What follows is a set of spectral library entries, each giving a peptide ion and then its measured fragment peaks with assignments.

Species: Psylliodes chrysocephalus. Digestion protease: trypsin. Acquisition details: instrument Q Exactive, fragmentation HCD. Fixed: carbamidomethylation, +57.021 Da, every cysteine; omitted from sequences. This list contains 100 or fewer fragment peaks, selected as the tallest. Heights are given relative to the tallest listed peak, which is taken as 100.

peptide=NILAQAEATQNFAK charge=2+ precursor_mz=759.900
-----
(110.072, 6)
(120.081, 12) = imm(F)
(129.102, 10) = y1-H2O
(130.086, 5) = y1-NH3
(136.076, 16)
(147.113, 11) = y1
(155.118, 6)
(173.091, 10)
(175.119, 12)
(179.048, 43)
(183.113, 10)
(185.128, 6)
(187.144, 15)
(200.103, 6)
(200.139, 100) = a2
(215.139, 20)
(216.098, 5)
(218.149, 7) = y2
(226.119, 7)
(228.134, 74) = b2
(243.133, 14)
(244.092, 7)
(254.150, 19)
(260.197, 11)
(261.157, 12)
(272.160, 6)
(283.144, 22)
(286.176, 29)
(288.203, 23)
(292.132, 53)
(296.159, 6)
(304.129, 9)
(311.139, 22)
(313.113, 6)
(313.186, 10) = LAQ internal
(322.138, 8)
(341.218, 40) = b3
(361.186, 7)
(365.218, 6) = y3
(368.160, 14)
(372.181, 10)
(379.199, 6)
(393.180, 7)
(412.256, 12) = b4
(417.210, 8)
(424.183, 9)
(432.192, 17)
(435.221, 6)
(441.213, 8)
(450.200, 12)
(451.197, 30)
(469.207, 24)
(479.265, 10) = y4
(501.220, 19)
(518.284, 11)
(519.259, 6)
(536.287, 16)
(537.269, 8)
(545.268, 5) = y10-H2O(2+)
(554.298, 18)
(564.282, 24)
(582.293, 9)
(586.307, 6)
(607.319, 6) = y5
(611.348, 5) = b6
(613.270, 5)
(614.300, 7)
(650.344, 8)
(650.838, 6)
(696.400, 5)
(708.370, 17) = y6
(708.804, 10)
(709.298, 15)
(735.323, 6)
(741.408, 5)
(742.320, 10)
(779.404, 16) = y7
(848.404, 5)
(908.448, 22) = y8
(934.419, 5)
(946.460, 6)
(976.462, 5)
(979.484, 32) = y9
(1047.495, 6)
(1062.510, 9)
(1063.472, 7)
(1088.577, 10)
(1089.547, 7)
(1090.517, 13) = y10-NH3
(1107.543, 22) = y10
(1108.532, 6)
(1132.541, 4)
(1133.543, 16)
(1134.509, 15)
(1178.579, 35) = y11
(1226.654, 8)
(1233.572, 5)
(1274.645, 5) = y12-NH3
(1291.664, 23) = y12
(1304.593, 5)
-----
Posterior probability: 99%

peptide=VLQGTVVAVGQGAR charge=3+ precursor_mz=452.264
-----
(101.071, 9) = imm(Q)
(110.072, 8)
(120.081, 48)
(129.102, 26)
(130.087, 14)
(136.076, 8)
(141.102, 40)
(143.118, 53)
(145.097, 3)
(147.113, 31)
(158.092, 5) = y1-NH3
(159.092, 5)
(169.060, 3)
(171.113, 16)
(173.092, 3)
(173.129, 9)
(175.119, 25) = y1
(185.165, 38) = a2
(186.087, 11)
(186.124, 67)
(187.144, 5)
(197.165, 6)
(199.180, 32)
(201.123, 7)
(213.159, 15) = b2
(214.119, 10)
(215.139, 6)
(227.176, 12)
(228.134, 5) = AVG internal
(230.077, 3)
(240.134, 12) = GTV-H2O internal
(242.149, 9)
(255.148, 4)
(258.144, 5) = GTV internal
(269.124, 5)
(271.213, 6)
(272.174, 9)
(281.196, 4)
(282.180, 11)
(285.155, 5) = VGQ internal
(286.150, 8) = y3-NH3
(288.203, 7)
(294.183, 14)
(299.208, 6)
(301.187, 8)
(303.177, 24) = y3
(305.125, 3)
(311.171, 16)
(312.191, 8)
(324.146, 3)
(349.216, 3)
(357.214, 5) = GTVV internal
(358.182, 10)
(367.162, 5)
(368.191, 5)
(369.178, 6)
(378.177, 6)
(401.287, 3)
(407.263, 7)
(414.209, 5) = y4-NH3
(421.263, 14)
(431.234, 14) = y4
(439.220, 3)
(443.254, 15)
(443.766, 9)
(459.260, 6)
(466.240, 6)
(471.231, 6) = y5-NH3
(481.277, 9) = b5-H2O
(488.257, 100) = y5
(499.286, 6) = b5
(512.285, 4)
(515.256, 5)
(561.323, 10)
(562.261, 4)
(563.258, 6)
(565.310, 13)
(580.346, 12) = b6-H2O
(586.253, 3)
(587.326, 41) = y6
(598.356, 11) = b6
(601.402, 8)
(605.368, 61)
(617.315, 6)
(618.302, 4)
(633.311, 11)
(658.366, 41) = y7
(669.313, 9)
(676.345, 31)
(679.413, 5) = b7-H2O
(697.417, 7) = b7
(702.421, 5)
(718.447, 15)
(728.403, 3)
(733.323, 18)
(746.396, 5)
(757.438, 9) = y8
(789.422, 10)
(860.431, 5)
(931.470, 8)
-----
Posterior probability: 99%

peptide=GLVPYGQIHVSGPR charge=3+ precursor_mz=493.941
-----
(102.055, 2)
(110.072, 3) = imm(H)
(120.081, 14)
(123.568, 4)
(123.580, 3)
(129.102, 21)
(130.086, 9)
(133.043, 3)
(136.076, 11) = imm(Y)
(143.118, 20) = a2
(147.113, 29)
(155.118, 2)
(157.134, 4)
(171.113, 22) = b2
(175.119, 5) = y1
(183.113, 2)
(184.153, 2)
(185.129, 4)
(186.087, 3)
(197.129, 3)
(199.180, 3)
(200.139, 14)
(201.124, 3)
(215.083, 2)
(215.139, 6)
(216.098, 4)
(217.138, 3)
(218.150, 100)
(225.160, 5)
(232.112, 16)
(233.129, 19)
(233.164, 4)
(244.166, 9)
(246.127, 25)
(249.160, 27)
(256.166, 2)
(257.169, 2)
(260.106, 3)
(260.197, 2)
(261.124, 5)
(261.158, 2)
(270.182, 5) = b3
(274.122, 14)
(277.155, 39)
(318.144, 4) = PYG internal
(326.679, 4) = y6(2+)
(329.191, 4) = y3
(334.678, 2)
(335.174, 2)
(341.145, 3)
(348.192, 17)
(348.676, 3)
(349.152, 3) = YGQ internal
(381.213, 29)
(383.222, 2) = y7(2+)
(404.220, 23)
(404.549, 12)
(416.224, 12) = y4
(418.210, 3)
(428.288, 1)
(438.243, 2) = y8-H2O(2+)
(444.713, 1)
(446.203, 8) = PYGQ internal
(454.231, 3)
(459.262, 3)
(475.760, 19) = y9(2+)
(476.745, 4)
(484.753, 17)
(515.293, 11) = y5
(517.276, 3)
(531.294, 1)
(557.293, 18) = y10(2+)
(559.290, 3) = PYGQI internal
(562.285, 3)
(587.349, 2)
(588.303, 4)
(596.815, 2) = y11-H2O(2+)
(597.313, 3) = y11-NH3(2+)
(600.335, 17)
(605.707, 1)
(605.820, 37) = y11(2+)
(652.352, 18) = y6
(656.401, 2)
(663.325, 3)
(696.362, 2)
(713.419, 9)
(724.406, 1)
(725.411, 4)
(726.394, 3)
(727.438, 10)
(744.396, 3)
(765.439, 8) = y7
(775.432, 2)
(795.411, 1)
(840.401, 2)
(872.472, 2)
(893.499, 2) = y8
(946.528, 3)
(950.517, 12) = y9
(1113.581, 5) = y10
-----
Posterior probability: 99%